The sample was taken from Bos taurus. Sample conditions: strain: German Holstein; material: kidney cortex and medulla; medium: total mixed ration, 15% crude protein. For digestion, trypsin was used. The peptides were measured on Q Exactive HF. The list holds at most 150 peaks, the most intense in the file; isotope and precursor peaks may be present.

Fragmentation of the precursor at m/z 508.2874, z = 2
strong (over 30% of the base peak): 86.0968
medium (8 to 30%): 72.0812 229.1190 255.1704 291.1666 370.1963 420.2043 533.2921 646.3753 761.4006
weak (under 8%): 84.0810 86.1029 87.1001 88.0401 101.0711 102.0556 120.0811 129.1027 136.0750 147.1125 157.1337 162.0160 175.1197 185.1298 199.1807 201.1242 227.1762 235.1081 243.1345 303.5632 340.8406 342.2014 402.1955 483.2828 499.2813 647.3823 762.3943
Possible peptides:
1) [Formyl]-ILDLIESGK [good, 85%]
Modified residues: formylation on the N-terminus
Molecular formula: C45H78N10O16
Calculated mass: 1014.5597 Da
Bond coverage: 6 of 8
Neutral mass: 1014.560 Da
Ion assignments:
- 84.08: immonium K-NH3
- 86.10: immonium L/I
- 87.10: immonium L/I iso1
- 88.04: immonium D
- 102.06: immonium E
- 129.10: y(1)-H2O
- 147.11: y(1)
- 201.12: internal LD-CO
- 227.18: a(2)
- 229.12: internal LD
- 243.13: internal IE
- 255.17: b(2)
- 291.17: y(3)
- 342.20: a(3)
- 370.20: b(3)
- 402.20: y(4)-H2O
- 420.20: y(4)
- 483.28: b(4)
- 499.28: precursor-H2O++
- 533.29: y(5)
- 646.38: y(6)
- 647.38: y(6) iso1
- 761.40: y(7)